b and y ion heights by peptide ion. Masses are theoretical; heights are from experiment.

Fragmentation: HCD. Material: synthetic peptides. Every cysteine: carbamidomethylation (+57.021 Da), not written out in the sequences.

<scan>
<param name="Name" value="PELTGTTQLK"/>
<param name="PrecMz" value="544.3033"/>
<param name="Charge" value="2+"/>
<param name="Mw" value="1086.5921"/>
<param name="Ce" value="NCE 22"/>
<mzs>227.103 340.187 647.372 748.420 861.504 990.547</mzs>
<intensities>71 29 29 57 100 29</intensities>
<assignment>"b2" "b3" "y6" "y7" "y8" "y9"</assignment>
</scan>

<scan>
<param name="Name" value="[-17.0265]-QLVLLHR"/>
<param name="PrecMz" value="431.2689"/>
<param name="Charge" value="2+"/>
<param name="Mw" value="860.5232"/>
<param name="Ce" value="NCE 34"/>
<mzs>175.119 225.123 269.677 312.178 319.211 324.192 425.262 437.276 538.346 637.414</mzs>
<intensities>42 5 18 67 7 26 100 5 76 15</intensities>
<assignment>"y1" "b2" "y4++" "y2" "y5++" "b3" "y3" "b4" "y4" "y5"</assignment>
</scan>

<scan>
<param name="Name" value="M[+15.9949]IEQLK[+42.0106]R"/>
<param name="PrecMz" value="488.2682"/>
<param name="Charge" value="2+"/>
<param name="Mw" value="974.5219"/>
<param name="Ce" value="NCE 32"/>
<mzs>175.119 261.127 345.224 390.169 458.309 518.228 586.367 715.410 828.494</mzs>
<intensities>17 22 20 12 21 3 41 100 12</intensities>
<assignment>"y1" "b2" "y2" "b3" "y3" "b4" "y4" "y5" "y6"</assignment>
</scan>

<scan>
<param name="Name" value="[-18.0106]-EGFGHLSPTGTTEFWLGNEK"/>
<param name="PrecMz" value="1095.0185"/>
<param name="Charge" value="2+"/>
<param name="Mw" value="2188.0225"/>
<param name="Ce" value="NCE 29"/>
<mzs>147.113 276.155 390.198 447.220 510.210 560.304 584.275 623.294 710.326 746.383 807.378 815.370 893.452 908.426 908.947 937.458 965.448 1021.966 1022.494 1066.495 1123.542 1224.589 1281.611 1296.585 1382.659 1443.654 1479.711 1566.743 1629.733 1679.828 1742.817</mzs>
<intensities>9 8 11 48 100 31 7 65 66 21 6 4 16 9 9 3 8 4 10 6 6 7 7 13 4 18 51 40 6 10 6</intensities>
<assignment>"y1" "y2" "y3" "y4" "b5" "y5" "b12++" "b6" "b7" "y6" "b8" "b15++" "y7" "b9" "y16++" "y17++" "b10" "b19++" "y8" "b11" "y9" "y10" "y11" "b13" "y12" "b14" "y13" "y14" "b15" "y15" "b16"</assignment>
</scan>

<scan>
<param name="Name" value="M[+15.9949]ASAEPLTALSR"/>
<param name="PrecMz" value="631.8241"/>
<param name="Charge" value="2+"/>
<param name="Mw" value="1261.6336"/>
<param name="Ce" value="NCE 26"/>
<mzs>175.119 219.080 262.151 306.112 375.235 377.149 379.232 446.272 506.192 547.320 660.404 716.328 757.457 817.376 886.499 957.536 1044.568 1115.605</mzs>
<intensities>1 50 4 11 3 8 6 5 30 6 2 2 100 2 26 30 46 6</intensities>
<assignment>"y1" "b2" "y2" "b3" "y3" "b4" "y7++" "y4" "b5" "y5" "y6" "b7" "y7" "b8" "y8" "y9" "y10" "y11"</assignment>
</scan>

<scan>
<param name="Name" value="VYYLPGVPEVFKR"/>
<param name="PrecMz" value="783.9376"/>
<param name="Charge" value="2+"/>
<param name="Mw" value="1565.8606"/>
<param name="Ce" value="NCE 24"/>
<mzs>263.139 426.202 514.798 539.286 571.340 636.339 652.872 693.361 734.403 775.446 792.429 874.515 931.536 1028.589 1141.673 1304.736</mzs>
<intensities>15 55 22 13 10 1 9 1 3 19 6 1 5 100 5 4</intensities>
<assignment>"b2" "b3" "y9++" "b4" "y10++" "b5" "y11++" "b6" "y12++" "y6" "b7" "y7" "y8" "y9" "y10" "y11"</assignment>
</scan>

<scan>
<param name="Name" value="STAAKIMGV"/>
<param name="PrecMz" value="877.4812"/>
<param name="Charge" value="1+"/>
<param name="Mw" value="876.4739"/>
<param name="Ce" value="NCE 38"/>
<mzs>189.087 260.124 306.148 331.161 459.256 572.340</mzs>
<intensities>25 100 9 74 19 62</intensities>
<assignment>"b2" "b3" "y3" "b4" "b5" "b6"</assignment>
</scan>

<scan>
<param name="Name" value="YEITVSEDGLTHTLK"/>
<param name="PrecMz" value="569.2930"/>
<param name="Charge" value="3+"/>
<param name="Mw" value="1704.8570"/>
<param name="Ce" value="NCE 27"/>
<mzs>147.113 260.197 293.113 300.179 361.245 385.232 406.197 442.745 498.303 507.245 550.783 599.351 600.317 606.313 650.841 707.383 712.435 769.457 771.904 884.484 1013.526 1100.558 1199.627 1300.674</mzs>
<intensities>6 3 95 2 6 6 7 5 6 7 38 14 37 1 71 100 3 15 22 16 9 36 10 3</intensities>
<assignment>"y1" "y2" "b2" "y5++" "y3" "y7++" "b3" "y8++" "y4" "b4" "y10++" "y5" "y11++" "b5" "y12++" "y13++" "y6" "y7" "y14++" "y8" "y9" "y10" "y11" "y12"</assignment>
</scan>

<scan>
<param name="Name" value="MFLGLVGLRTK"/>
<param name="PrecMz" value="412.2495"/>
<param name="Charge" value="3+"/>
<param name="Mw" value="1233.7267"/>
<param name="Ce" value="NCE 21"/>
<mzs>279.116 287.687 337.221 392.200 393.763 404.262 422.274 449.222 478.816 517.346 552.350 562.306 574.367 673.436 843.541</mzs>
<intensities>18 2 5 2 4 1 30 1 100 2 86 2 20 9 6</intensities>
<assignment>"b2" "y5++" "y6++" "b3" "y7++" "y3" "y8++" "b4" "y9++" "y4" "y10++" "b5" "y5" "y6" "y8"</assignment>
</scan>

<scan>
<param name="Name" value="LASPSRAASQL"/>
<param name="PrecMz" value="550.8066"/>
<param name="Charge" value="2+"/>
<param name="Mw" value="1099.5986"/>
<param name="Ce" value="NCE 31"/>
<mzs>132.102 185.128 272.160 415.230 732.400 829.453 841.453 916.485 969.511 987.522</mzs>
<intensities>17 70 23 26 14 100 18 90 23 27</intensities>
<assignment>"y1" "b2" "b3" "y8++" "y7" "y8" "b9" "y9" "b10" "y10"</assignment>
</scan>

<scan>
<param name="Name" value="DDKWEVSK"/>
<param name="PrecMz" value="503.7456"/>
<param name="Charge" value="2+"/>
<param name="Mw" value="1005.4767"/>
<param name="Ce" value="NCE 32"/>
<mzs>147.113 231.061 234.145 333.213 337.643 359.156 388.719 430.693 446.232 462.256 545.235 648.335 674.278 773.346 776.430 860.378 891.457</mzs>
<intensities>38 9 65 31 1 9 53 1 71 30 14 100 22 14 18 6 3</intensities>
<assignment>"y1" "b2" "y2" "y3" "b5++" "b3" "y6++" "b7++" "y7++" "y4" "b4" "y5" "b5" "b6" "y6" "b7" "y7"</assignment>
</scan>